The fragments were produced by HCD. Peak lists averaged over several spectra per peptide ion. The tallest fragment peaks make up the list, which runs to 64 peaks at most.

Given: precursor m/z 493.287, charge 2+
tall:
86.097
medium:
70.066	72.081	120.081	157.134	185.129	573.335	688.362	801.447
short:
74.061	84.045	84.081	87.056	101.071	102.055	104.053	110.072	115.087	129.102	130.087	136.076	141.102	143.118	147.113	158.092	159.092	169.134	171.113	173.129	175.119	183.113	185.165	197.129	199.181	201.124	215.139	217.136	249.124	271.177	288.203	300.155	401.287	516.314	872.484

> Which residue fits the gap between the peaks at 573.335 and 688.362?
The distance between the peaks is 115.027, which fits the residue mass of aspartate (D), 115.027.

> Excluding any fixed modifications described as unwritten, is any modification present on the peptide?
Negative.

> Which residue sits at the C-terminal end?
Arginine, R.

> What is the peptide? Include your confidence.
LALDGDLIR - very high

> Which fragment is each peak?
86.10 [L/I immonium] | 157.13 [a2] | 185.13 [b2] | 801.45 [y7] | 688.36 [y6] | 573.34 [y5] | 175.12 [y1] | 872.48 [y8] | 401.29 [y3] | 288.20 [y2] | 271.18 [y2-NH3] | 158.09 [y1-NH3] | 516.31 [y4] | 300.16 [internal ALD]

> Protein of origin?
Uncharacterized protein YaiW (yaiW, P77562), residues 258 to 266.

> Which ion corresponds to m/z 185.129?
At m/z 185.129: b2, corresponding to the first 2 residues (LA), charge 1+.